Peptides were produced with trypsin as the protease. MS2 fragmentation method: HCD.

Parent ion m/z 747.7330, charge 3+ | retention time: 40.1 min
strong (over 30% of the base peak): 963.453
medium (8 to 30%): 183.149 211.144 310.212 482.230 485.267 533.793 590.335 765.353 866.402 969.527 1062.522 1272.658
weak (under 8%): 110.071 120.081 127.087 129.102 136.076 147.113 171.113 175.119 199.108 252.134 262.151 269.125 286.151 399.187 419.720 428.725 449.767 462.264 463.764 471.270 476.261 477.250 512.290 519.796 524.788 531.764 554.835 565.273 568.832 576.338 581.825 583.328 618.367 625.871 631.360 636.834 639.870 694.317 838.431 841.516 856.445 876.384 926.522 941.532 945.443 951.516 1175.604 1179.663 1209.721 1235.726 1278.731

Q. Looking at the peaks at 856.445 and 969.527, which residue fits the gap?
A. Observed 113.082, residue mass 113.084, matched to leucine or isoleucine (L/I).

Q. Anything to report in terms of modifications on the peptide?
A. Reportable modification: yes; carbamylation on the N-terminus.

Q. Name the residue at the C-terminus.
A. R (arginine).

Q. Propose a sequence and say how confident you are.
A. (carb)-KFGKHGGTIPIVPTAEFQDR
Posterior probability: 95%

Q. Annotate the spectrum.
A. 110.071 = imm(H), 120.081 = imm(F), 171.113 = int PT-CO, 175.119 = y1, 183.149 = int IP-CO, 199.108 = int PT, 211.144 = int IP, 310.212 = int PIV, 399.187 = int PTAE, 419.720 = b8-H2O^2, 428.725 = b8^2, 476.261 = b9-H2O^2, 482.230 = y8^2, 485.267 = b9^2, 524.788 = b10-H2O^2, 531.764 = y9^2, 533.793 = b10^2, 565.273 = y4, 581.825 = b11-NH3^2, 590.335 = b11^2, 631.360 = b12-NH3^2, 636.834 = y11^2, 639.870 = b12^2, 694.317 = y5, 765.353 = y6, 838.431 = b8-H2O, 856.445 = b8, 866.402 = y7, 941.532 = a9, 945.443 = y8-H2O, 951.516 = b9-H2O, 963.453 = y8, 969.527 = b9, 1062.522 = y9, 1175.604 = y10, 1179.663 = b11, 1272.658 = y11, 1278.731 = b12

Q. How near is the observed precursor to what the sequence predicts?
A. With a calculated m/z of 747.7307, the error comes to +3.1 ppm.

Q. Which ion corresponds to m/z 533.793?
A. The identity of the m/z 533.793 peak is b10^2: the first 10 residues (KFGKHGGTIP), charge 2+.

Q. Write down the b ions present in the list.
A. b8, b9, b10, b11 and b12.

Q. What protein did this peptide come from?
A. Glutamate dehydrogenase 1, mitochondrial (GLUD1, P00367), residues 477 to 496.